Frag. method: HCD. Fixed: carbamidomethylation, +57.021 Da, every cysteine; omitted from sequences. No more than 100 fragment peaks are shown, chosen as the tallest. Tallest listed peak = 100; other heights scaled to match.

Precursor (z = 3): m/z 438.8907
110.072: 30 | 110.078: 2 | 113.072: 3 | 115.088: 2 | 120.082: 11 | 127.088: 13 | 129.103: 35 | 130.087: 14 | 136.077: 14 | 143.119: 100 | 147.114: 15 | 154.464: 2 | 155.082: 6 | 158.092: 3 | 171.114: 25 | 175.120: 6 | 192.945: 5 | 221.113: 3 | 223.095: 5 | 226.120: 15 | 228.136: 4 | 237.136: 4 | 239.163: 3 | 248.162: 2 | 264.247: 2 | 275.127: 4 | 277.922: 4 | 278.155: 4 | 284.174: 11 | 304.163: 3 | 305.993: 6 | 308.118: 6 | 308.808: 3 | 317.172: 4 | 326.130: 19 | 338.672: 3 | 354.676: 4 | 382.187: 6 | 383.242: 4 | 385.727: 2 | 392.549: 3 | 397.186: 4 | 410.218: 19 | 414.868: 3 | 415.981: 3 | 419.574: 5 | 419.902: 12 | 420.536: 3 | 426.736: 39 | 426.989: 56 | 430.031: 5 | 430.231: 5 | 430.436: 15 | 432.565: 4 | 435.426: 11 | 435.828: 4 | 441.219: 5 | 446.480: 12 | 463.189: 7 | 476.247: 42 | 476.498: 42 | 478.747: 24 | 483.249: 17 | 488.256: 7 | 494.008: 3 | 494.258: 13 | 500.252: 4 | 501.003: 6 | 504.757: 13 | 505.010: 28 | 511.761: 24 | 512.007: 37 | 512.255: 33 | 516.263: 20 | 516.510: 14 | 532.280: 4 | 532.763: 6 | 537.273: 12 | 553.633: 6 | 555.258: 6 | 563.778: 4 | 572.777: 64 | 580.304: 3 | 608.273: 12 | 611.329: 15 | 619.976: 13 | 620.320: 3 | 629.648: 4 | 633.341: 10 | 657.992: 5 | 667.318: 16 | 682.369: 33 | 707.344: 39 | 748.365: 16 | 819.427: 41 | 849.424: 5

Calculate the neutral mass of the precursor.
The value is 1313.650 Da, the product of (m/z − 1.00728) and 3.

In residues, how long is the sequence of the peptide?
It contains 12 residues.

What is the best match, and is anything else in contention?
1. GIGMHHAGLHER (very high, 99%)

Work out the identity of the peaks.
110.072  H immonium
143.119  a(2)
158.092  y(1)-NH3
171.114  b(2)
175.120  y(1)
221.113  y(3)++
228.136  b(3)
304.163  y(2)
326.130  internal-GMH
382.187  y(10)+++
410.218  y(7)++
441.219  y(3)
463.189  internal-GMHH
478.747  y(8)++
563.778  y(10)-H2O++
572.777  y(10)++
611.329  y(5)
620.320  y(11)-H2O++
682.369  y(6)
819.427  y(7)